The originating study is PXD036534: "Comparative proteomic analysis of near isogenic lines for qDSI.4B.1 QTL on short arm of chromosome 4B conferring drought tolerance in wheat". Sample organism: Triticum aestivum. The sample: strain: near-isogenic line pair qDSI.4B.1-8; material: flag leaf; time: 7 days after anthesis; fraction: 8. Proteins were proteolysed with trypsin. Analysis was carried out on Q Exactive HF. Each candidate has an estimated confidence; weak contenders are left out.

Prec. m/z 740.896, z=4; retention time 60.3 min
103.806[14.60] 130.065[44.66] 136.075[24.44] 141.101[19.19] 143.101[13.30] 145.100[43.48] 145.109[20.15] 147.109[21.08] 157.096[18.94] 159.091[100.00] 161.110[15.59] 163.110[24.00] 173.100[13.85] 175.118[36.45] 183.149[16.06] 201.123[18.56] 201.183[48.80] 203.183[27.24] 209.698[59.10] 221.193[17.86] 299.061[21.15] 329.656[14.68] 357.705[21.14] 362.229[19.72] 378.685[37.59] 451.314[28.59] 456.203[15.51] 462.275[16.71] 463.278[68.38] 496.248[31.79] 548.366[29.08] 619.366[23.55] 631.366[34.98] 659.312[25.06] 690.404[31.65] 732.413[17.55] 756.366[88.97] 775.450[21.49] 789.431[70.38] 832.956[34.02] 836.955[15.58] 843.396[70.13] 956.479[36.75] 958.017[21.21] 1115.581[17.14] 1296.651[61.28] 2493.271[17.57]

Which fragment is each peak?
175.118	y1 +R
496.248	y4 +SFS
659.312	y5 +Y
756.366	y6 +P
378.685	y6^2
843.396	y7 +S
956.479	y8 +L
1296.651	y12
958.017	y15^2 +AK(+304.21)D
362.229	b1 +(+304.21)-G
463.278	b2 +T
631.366	b4 +PA
732.413	b5 +T
789.431	b6 +G
775.450	b10^2
832.956	b11^2 +D
157.096	GV internal
201.123	LS internal
619.366	AK(+304.21)D internal
690.404	AAK(+304.21)D internal
136.075	imm Y
159.091	imm W

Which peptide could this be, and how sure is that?
(+304.21)-GTPATGWAAK(+304.21)DPSGVLSPYSFSR - very high, 99%